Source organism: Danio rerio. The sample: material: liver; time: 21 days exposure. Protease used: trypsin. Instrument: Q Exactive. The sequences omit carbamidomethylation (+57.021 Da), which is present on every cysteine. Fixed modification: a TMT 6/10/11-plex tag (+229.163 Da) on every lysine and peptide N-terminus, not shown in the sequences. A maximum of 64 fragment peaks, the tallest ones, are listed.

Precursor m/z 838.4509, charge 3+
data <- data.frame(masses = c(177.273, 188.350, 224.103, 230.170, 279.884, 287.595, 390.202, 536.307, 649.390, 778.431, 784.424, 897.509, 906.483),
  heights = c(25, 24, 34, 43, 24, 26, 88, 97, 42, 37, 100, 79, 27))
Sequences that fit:
1. CPPLSLPGSVQELQELCK [90%]
Mods: only the fixed ones
Calculated monoisotopic mass: 2512.3435 Da
Precursor error: -5.0 ppm
Share of listed intensity explained: 79%
Bonds covered: 7 of 17
Species: Danio rerio
Residues whose order the peaks leave open: P2-S5, P7-L13, C17-K18
Peak labels: [(784.424, "b5"), (536.307, "y2"), (390.202, "b1"), (897.509, "b6"), (230.170, "tag ion"), (649.390, "y3"), (778.431, "y4"), (906.483, "y5")]